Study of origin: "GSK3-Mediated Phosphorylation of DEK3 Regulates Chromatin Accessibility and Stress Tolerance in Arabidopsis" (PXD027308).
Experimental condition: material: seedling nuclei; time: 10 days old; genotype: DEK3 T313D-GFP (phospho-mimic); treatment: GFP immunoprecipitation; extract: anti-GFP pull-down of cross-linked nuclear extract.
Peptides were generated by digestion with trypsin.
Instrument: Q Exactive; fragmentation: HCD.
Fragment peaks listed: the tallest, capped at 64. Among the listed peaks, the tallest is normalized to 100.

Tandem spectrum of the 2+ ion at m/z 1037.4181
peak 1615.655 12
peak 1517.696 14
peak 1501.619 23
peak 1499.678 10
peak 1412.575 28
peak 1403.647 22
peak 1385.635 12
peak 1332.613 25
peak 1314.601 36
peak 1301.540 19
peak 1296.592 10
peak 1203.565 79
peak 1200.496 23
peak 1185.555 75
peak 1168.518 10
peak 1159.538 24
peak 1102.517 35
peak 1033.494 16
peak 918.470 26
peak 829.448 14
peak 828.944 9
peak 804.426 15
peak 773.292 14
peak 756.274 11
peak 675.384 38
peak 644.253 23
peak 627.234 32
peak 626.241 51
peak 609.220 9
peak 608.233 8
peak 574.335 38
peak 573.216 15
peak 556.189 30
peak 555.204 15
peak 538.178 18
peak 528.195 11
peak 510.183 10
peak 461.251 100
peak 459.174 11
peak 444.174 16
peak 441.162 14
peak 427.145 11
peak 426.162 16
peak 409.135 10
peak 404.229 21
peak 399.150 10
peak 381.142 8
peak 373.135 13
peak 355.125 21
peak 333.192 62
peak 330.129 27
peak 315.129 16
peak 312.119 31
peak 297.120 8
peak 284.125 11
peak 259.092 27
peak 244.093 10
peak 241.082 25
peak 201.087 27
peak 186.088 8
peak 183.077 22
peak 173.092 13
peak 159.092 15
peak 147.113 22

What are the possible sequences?
EAEENAETS[Phospho]DNETLGAWK (confident)

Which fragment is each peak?
  147.11 y1
  159.09 W immonium
  173.09 a2
  183.08 b2-H2O
  186.09 internal-NA
  201.09 b2
  241.08 internal-EE-H2O
  244.09 internal-EN
  259.09 internal-EE
  297.12 internal-ENA-H2O
  312.12 b3-H2O
  315.13 internal-ENA
  330.13 b3
  333.19 y2
  355.13 internal-EEN-H2O
  373.14 internal-EEN
  404.23 y3
  441.16 b4-H2O
  444.17 internal-AEEN
  459.17 b4
  461.25 y4
  555.20 b5-H2O
  556.19 b5-NH3
  573.22 b5
  574.34 y5
  626.24 b6-H2O
  644.25 b6
  675.38 y6
  756.27 b7-NH3
  773.29 b7
  804.43 y7
  918.47 y8
  1033.49 y9
  1102.52 y10-H3PO4
  1200.50 y10
  1203.57 y11-H3PO4
  1301.54 y11
  1332.61 y12-H3PO4
  1403.65 y13-H3PO4
  1412.58 y12-H2O
  1501.62 y13
  1517.70 y14-H3PO4
  1615.66 y14

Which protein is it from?
Sister chromatid cohesion protein PDS5 homolog A (PDS5A, B6EUB3), residues 1576 to 1593 (other genes whose proteins hold it: 4).

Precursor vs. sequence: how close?
Against the calculated m/z of 1037.4179, the error is +0.2 ppm.